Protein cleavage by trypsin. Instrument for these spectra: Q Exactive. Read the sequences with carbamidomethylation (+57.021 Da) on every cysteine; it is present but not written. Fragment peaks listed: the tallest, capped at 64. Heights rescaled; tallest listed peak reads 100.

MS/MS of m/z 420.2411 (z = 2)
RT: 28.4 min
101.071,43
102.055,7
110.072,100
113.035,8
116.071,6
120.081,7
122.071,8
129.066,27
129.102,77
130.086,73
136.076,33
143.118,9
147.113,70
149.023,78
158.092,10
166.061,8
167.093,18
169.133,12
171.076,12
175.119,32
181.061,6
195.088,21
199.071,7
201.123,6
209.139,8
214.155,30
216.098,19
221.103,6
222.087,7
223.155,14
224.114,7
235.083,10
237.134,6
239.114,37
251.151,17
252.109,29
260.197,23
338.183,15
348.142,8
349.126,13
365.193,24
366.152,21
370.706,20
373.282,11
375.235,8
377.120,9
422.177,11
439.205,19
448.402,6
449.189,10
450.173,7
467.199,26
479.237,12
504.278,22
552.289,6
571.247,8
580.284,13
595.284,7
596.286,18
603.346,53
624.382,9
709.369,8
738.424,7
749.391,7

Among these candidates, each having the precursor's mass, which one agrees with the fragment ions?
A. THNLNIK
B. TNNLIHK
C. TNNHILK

TNNHILK, option C.

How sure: firm
Fragment annotation:
imm H 110.072
y1-H2O 129.102
y1-NH3 130.086
y1 147.113
b4 467.199
internal NHI 365.193
y2 260.197
internal NNH 366.152
b2 216.098
a4 439.205
b6-H2O^2 338.183
b5 580.284
internal NNHI 479.237
y3 373.282
b4-H2O 449.189
y5 624.382
b2-NH3 199.071
b4-NH3 450.173
y6 738.424
a5 552.289